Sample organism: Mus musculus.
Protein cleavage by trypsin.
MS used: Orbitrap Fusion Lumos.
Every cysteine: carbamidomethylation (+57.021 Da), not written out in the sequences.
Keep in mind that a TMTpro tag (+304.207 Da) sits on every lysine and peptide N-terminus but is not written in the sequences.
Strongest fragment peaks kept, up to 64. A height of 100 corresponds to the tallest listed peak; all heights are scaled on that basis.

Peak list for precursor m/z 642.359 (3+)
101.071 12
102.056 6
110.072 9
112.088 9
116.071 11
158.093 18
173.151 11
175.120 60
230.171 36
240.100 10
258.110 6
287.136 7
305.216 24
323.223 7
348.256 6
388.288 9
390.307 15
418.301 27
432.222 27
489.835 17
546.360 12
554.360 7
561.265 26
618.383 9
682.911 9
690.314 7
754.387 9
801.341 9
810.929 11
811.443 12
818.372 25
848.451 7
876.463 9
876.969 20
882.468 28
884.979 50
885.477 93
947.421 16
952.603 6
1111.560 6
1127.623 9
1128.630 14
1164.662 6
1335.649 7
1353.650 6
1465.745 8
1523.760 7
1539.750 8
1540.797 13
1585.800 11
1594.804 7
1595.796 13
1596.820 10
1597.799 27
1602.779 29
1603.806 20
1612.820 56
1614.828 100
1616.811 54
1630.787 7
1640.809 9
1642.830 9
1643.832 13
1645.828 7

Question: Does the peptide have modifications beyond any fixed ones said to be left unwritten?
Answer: Nope.

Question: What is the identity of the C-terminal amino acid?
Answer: R = arginine.

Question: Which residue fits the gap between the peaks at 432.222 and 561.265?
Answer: A gap of 129.043 fits glutamate (E), residue mass 129.043.

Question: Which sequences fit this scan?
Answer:
  LQKEQEEQER, firm, 99%

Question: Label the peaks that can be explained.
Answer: 101.07 -> imm Q, 102.06 -> imm E, 112.09 -> imm R-NH3, 158.09 -> y1-NH3, 175.12 -> y1, 287.14 -> y2-NH3, 305.22 -> whole tag, 390.31 -> a1, 418.30 -> b1, 432.22 -> y3, 489.84 -> b3(2+), 546.36 -> b2, 554.36 -> b4(2+), 561.27 -> y4, 618.38 -> b5(2+), 682.91 -> b6(2+), 690.31 -> y5, 754.39 -> y9(2+), 801.34 -> y6-NH3, 811.44 -> b8(2+), 818.37 -> y6, 947.42 -> y7

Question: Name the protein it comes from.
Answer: MAP7 domain-containing protein 2 (Map7d2, A2AG50), residues 462 to 471.

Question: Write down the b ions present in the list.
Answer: b1, b2, b3, b4, b5, b6 and b8.

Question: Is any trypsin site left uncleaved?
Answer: Yes, 1: after K3.